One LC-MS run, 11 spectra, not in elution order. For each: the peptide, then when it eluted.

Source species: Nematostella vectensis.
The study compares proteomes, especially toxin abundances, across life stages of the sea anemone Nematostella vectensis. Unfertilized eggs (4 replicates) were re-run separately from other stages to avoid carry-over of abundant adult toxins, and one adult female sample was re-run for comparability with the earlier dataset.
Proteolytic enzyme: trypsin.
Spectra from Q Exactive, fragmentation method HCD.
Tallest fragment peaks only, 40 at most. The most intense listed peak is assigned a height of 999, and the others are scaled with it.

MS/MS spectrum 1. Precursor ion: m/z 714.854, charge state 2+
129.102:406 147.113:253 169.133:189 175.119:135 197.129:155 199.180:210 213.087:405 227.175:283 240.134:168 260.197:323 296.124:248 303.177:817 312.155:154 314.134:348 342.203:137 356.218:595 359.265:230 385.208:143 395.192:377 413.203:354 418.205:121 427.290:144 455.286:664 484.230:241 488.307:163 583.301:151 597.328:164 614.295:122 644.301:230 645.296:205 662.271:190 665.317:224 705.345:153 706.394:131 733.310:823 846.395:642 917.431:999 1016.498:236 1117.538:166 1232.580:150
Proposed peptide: VPDTVAIAEDDQR
How sure: 0.99
Alternative assignments: -
Fragment assignments: 175.119 -> y1, 303.177 -> y2, 418.205 -> y3, 662.271 -> y5, 733.310 -> y6, 846.395 -> y7, 917.431 -> y8, 1016.498 -> y9, 1117.538 -> y10, 1232.580 -> y11, 665.317 -> y12 2+, 197.129 -> b2, 312.155 -> b3, 413.203 -> b4, 395.192 -> b4-H2O, 169.133 -> a2, 385.208 -> a4, 213.087 -> int PD, 296.124 -> int PDT-H2O, 314.134 -> int PDT, 597.328 -> int PDTVAI
Elution time: 63.4 minutes

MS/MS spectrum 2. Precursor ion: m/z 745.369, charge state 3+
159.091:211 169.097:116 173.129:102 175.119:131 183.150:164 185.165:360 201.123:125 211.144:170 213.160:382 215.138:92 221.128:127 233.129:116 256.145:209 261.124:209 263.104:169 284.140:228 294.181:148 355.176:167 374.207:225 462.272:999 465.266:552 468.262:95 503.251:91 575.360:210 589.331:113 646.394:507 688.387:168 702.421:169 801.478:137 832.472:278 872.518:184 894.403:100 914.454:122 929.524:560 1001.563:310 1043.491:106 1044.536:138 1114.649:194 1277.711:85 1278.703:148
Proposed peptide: LVLTDENEEFDPWALPAFK
How sure: 0.99
Alternative assignments: -
Fragment assignments: 294.181 -> y2, 462.272 -> y4, 575.360 -> y5, 646.394 -> y6, 832.472 -> y7, 929.524 -> y8, 465.266 -> y8 2+, 213.160 -> b2, 914.454 -> b8, 1043.491 -> b9, 185.165 -> a2, 169.097 -> int PA, 215.138 -> int LT, 256.145 -> int PW-CO, 263.104 -> int FD, 284.140 -> int PW, 355.176 -> int PWA, 468.262 -> int PWAL, 159.091 -> immonium W
Probably co-isolated: LPYIEAVIAETLR, charge 2, m/z 744.43; its peaks: 175.119 -> y1, 211.144 -> b2, 374.207 -> b3, 589.331 -> y5, 801.478 -> y7, 872.518 -> y8, 1001.563 -> y9, 1114.649 -> y10, 1277.711 -> y11
Elution time: 138.0 minutes

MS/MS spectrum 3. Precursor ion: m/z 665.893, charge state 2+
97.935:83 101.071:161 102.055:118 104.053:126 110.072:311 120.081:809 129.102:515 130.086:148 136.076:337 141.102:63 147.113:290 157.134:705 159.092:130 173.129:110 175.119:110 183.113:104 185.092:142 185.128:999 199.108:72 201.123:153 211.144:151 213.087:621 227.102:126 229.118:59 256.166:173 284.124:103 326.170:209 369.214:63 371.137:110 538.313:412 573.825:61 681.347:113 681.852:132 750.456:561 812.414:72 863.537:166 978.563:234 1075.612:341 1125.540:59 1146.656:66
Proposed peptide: ALAPDLPIFFVK
How sure: 0.99
Alternative assignments: -
Fragment assignments: 147.113 -> y1, 750.456 -> y6, 863.537 -> y7, 978.563 -> y8, 1075.612 -> y9, 538.313 -> y9 2+, 1146.656 -> y10, 573.825 -> y10 2+, 185.128 -> b2, 256.166 -> b3, 129.102 -> y1-H2O, 130.086 -> y1-NH3, 157.134 -> a2, 185.092 -> int PD-CO, 201.123 -> int DL-CO, 211.144 -> int LP, 213.087 -> int PD, 229.118 -> int DL, 284.124 -> int APD, 326.170 -> int PDL, 120.081 -> immonium F
Elution time: 127.4 minutes

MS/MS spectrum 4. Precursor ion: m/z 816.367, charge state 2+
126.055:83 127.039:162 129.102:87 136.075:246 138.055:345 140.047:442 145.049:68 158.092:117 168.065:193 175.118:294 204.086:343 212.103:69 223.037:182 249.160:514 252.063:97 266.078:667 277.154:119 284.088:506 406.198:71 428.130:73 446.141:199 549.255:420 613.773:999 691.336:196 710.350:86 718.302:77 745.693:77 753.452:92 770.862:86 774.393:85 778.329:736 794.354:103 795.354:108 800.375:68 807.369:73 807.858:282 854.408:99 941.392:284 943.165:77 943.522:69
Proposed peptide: LYEERYPGC(+57.02)MTGR
How sure: 0.99
Alternative assignments: -
Fragment assignments: 175.118 -> y1, 778.329 -> y7, 941.392 -> y8, 549.255 -> y9 2+, 613.773 -> y10 2+, 277.154 -> b2, 406.198 -> b3, 691.336 -> b5, 854.408 -> b6, 158.092 -> y1-NH3, 249.160 -> a2, 807.369 -> precursor-H2O 2+, 807.858 -> precursor-NH3 2+, 136.075 -> immonium Y
Elution time: 53.9 minutes

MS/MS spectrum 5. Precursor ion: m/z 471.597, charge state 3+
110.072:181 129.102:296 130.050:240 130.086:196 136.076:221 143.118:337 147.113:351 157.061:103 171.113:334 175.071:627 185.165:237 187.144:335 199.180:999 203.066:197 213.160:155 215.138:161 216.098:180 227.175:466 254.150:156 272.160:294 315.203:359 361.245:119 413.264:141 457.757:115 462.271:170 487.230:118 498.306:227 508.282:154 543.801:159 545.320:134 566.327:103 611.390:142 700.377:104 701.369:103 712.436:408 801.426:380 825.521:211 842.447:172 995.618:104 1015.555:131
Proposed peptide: DSNTGLLTLHTLK
How sure: 0.99
Alternative assignments: -
Fragment assignments: 147.113 -> y1, 361.245 -> y3, 498.306 -> y4, 611.390 -> y5, 712.436 -> y6, 825.521 -> y7, 413.264 -> y7 2+, 995.618 -> y9, 203.066 -> b2, 129.102 -> y1-H2O, 130.086 -> y1-NH3, 175.071 -> a2, 254.150 -> int TGL-H2O, 272.160 -> int TGL, 110.072 -> immonium H
Probably co-isolated: ILVATITTHFPAK, charge 3, m/z 471.28; its peaks: 227.175 -> b2, 315.203 -> y3, 462.271 -> y4, 700.377 -> y6, 801.426 -> y7, 1015.555 -> y9
Elution time: 77.9 minutes

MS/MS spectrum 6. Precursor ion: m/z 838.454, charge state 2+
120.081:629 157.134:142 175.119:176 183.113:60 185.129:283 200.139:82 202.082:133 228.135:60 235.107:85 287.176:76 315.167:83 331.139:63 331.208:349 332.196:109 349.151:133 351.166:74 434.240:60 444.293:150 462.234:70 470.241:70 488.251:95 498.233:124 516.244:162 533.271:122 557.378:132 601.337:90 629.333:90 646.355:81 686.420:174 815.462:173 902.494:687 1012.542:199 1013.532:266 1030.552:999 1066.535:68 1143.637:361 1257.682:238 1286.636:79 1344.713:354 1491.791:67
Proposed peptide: LAFSNIQSEELLGVR
How sure: 0.99
Alternative assignments: -
Fragment assignments: 175.119 -> y1, 331.208 -> y3, 444.293 -> y4, 557.378 -> y5, 686.420 -> y6, 815.462 -> y7, 902.494 -> y8, 1030.552 -> y9, 1143.637 -> y10, 1257.682 -> y11, 1344.713 -> y12, 1491.791 -> y13, 185.129 -> b2, 332.196 -> b3, 533.271 -> b5, 646.355 -> b6, 1012.542 -> y9-H2O, 1013.532 -> y9-NH3, 516.244 -> b5-NH3, 157.134 -> a2, 200.139 -> int NI-CO, 202.082 -> int SN, 228.135 -> int NI, 235.107 -> int FS, 315.167 -> int SNI, 331.139 -> int FSN-H2O, 349.151 -> int FSN, 462.234 -> int FSNI, 120.081 -> immonium F
Elution time: 106.3 minutes

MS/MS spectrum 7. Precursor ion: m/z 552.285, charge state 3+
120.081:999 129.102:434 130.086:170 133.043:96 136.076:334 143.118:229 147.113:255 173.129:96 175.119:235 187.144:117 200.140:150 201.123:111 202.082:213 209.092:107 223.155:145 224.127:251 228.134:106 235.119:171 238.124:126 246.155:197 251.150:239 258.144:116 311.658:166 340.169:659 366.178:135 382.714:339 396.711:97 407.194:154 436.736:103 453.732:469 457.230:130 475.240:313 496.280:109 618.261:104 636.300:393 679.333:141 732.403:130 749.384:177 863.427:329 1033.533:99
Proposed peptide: HLSHFGINITQMEK
How sure: 0.99
Alternative assignments: -
Fragment assignments: 147.113 -> y1, 407.194 -> y3, 636.300 -> y5, 749.384 -> y6, 863.427 -> y7, 1033.533 -> y9, 251.150 -> b2, 475.240 -> b4, 238.124 -> b4 2+, 311.658 -> b5 2+, 679.333 -> b6, 340.169 -> b6 2+, 396.711 -> b7 2+, 453.732 -> b8 2+, 129.102 -> y1-H2O, 130.086 -> y1-NH3, 258.144 -> y2-H2O, 457.230 -> b4-H2O, 223.155 -> a2, 173.129 -> int LS-CO, 200.140 -> int IN-CO, 201.123 -> int LS, 228.134 -> int IN, 120.081 -> immonium F
Elution time: 67.0 minutes

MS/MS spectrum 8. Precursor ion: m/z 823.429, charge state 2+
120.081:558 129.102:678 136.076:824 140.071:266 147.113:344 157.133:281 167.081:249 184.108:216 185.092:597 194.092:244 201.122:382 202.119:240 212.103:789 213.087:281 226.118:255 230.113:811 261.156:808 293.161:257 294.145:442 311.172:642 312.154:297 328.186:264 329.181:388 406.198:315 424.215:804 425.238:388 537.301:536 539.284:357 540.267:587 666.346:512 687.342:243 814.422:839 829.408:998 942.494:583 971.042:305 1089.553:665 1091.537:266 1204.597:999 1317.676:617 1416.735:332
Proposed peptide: QTVLDFLYELYNK
How sure: 0.99
Alternative assignments: -
Fragment assignments: 147.113 -> y1, 261.156 -> y2, 424.215 -> y3, 537.301 -> y4, 666.346 -> y5, 829.408 -> y6, 942.494 -> y7, 1089.553 -> y8, 1204.597 -> y9, 1317.676 -> y10, 1416.735 -> y11, 230.113 -> b2, 329.181 -> b3, 129.102 -> y1-H2O, 406.198 -> y6-H2O 2+, 212.103 -> b2-H2O, 213.087 -> b2-NH3, 311.172 -> b3-H2O, 312.154 -> b3-NH3, 425.238 -> b4-NH3, 539.284 -> b5-H2O, 540.267 -> b5-NH3, 687.342 -> b6-NH3, 1091.537 -> b9-H2O, 202.119 -> a2, 814.422 -> precursor-H2O 2+, 201.122 -> int TV, 328.186 -> int VLD, 120.081 -> immonium F, 136.076 -> immonium Y
Elution time: 154.7 minutes

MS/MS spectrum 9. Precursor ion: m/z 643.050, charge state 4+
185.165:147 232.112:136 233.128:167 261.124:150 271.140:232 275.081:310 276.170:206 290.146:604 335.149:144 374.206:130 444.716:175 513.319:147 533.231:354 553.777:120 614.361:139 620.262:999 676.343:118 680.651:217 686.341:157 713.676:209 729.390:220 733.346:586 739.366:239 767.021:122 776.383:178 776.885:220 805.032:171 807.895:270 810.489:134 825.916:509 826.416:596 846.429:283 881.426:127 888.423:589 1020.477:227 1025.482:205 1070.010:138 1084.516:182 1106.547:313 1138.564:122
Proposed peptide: GVNC(+57.02)VDYFHGGEKPYLISGADDR
How sure: 0.99
Alternative assignments: -
Fragment assignments: 290.146 -> y2, 533.231 -> y5, 620.262 -> y6, 733.346 -> y7, 846.429 -> y8, 1106.547 -> y10, 553.777 -> y10 2+, 739.366 -> y14 2+, 807.895 -> y15 2+, 881.426 -> y16 2+, 1020.477 -> y18 2+, 680.651 -> y18 3+, 1070.010 -> y19 2+, 713.676 -> y19 3+, 767.021 -> y20 3+, 805.032 -> y21 3+, 271.140 -> b3, 233.128 -> int PY-CO, 261.124 -> int PY, 275.081 -> int NC(+57.02), 374.206 -> int PYL
Probably co-isolated: FKVDNAILHPDIVEC(+57.02)R, charge 3, m/z 642.66; its peaks: 276.170 -> b2, 335.149 -> y2, 676.343 -> y5, 888.423 -> y7, 1025.482 -> y8, 1138.564 -> y9
Elution time: 79.6 minutes

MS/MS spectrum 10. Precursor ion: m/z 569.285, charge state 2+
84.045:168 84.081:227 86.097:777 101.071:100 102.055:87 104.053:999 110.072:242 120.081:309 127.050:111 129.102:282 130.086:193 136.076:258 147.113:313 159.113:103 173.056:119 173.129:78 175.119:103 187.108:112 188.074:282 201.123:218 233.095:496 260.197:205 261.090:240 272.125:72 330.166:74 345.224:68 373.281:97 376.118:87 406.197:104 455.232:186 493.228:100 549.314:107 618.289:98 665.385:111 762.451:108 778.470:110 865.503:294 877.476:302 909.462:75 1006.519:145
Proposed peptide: MEDFQNLLK
How sure: 0.99
Alternative assignments: -
Fragment assignments: 147.113 -> y1, 260.197 -> y2, 373.281 -> y3, 762.451 -> y6, 877.476 -> y7, 1006.519 -> y8, 261.090 -> b2, 376.118 -> b3, 129.102 -> y1-H2O, 130.086 -> y1-NH3, 233.095 -> a2, 84.045 -> immonium E-H2O, 84.081 -> immonium K-NH3, 86.097 -> immonium L/I, 101.071 -> immonium Q, 102.055 -> immonium E, 104.053 -> immonium M, 120.081 -> immonium F
Elution time: 92.3 minutes

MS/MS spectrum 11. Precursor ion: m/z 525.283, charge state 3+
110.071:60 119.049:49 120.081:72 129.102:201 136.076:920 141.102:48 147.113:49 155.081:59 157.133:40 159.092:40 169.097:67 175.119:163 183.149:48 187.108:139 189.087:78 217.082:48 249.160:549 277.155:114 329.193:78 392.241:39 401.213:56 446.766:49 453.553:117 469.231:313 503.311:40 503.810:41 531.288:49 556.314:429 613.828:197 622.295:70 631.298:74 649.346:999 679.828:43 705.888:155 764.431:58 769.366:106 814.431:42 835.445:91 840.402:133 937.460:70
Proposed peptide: YLADAQELIRPER
How sure: 0.99
Alternative assignments: -
Fragment assignments: 175.119 -> y1, 401.213 -> y3, 392.241 -> y6 2+, 556.314 -> y9 2+, 613.828 -> y10 2+, 649.346 -> y11 2+, 705.888 -> y12 2+, 277.155 -> b2, 249.160 -> a2, 136.076 -> immonium Y
Elution time: 73.4 minutes